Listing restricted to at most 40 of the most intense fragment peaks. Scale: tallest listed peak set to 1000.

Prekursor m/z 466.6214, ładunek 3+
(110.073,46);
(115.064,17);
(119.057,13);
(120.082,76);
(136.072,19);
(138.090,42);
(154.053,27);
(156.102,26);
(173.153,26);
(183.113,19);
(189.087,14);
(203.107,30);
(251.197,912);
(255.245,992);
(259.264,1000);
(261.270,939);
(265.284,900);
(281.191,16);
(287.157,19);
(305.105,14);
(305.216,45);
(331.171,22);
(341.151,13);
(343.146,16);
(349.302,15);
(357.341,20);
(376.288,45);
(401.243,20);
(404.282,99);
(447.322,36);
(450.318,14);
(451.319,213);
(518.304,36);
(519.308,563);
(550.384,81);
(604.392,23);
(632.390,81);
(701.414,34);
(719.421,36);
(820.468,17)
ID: (tmtpro)-VDISEVK(tmtpro) - 0.99
PTMs: a TMTpro tag on the N-terminus and a TMTpro tag on K7 | Formula: C50[13C]14H110N10[15N]4O19 | Calculated mass: 1396.8423 Da | Mass error: +0.1 ppm | Backbone bonds with an ion: 6 of 6 | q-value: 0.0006 | Neutral mass: 1396.842 Da | Residues the ladder does not order: none
Matched peaks: 519.308 is b(2)+, 451.319 is y(1)+, 404.282 is b(1)+, 632.390 is b(3)+, 550.384 is y(2)+, 376.288 is a(1)+, 719.421 is b(4)+, 701.414 is b(4)-H2O+, 604.392 is a(3)+

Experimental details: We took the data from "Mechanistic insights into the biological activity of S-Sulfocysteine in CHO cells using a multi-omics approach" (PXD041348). Organism of origin: Cricetulus griseus. Sample details: run type: fraction series; strain: CHO-K1 GS; material: cells; extract: tryptic peptides, high pH reversed-phase fraction; fraction: fraction 2. Enzyme used for proteolysis: trypsin. Recorded on timsTOF Pro.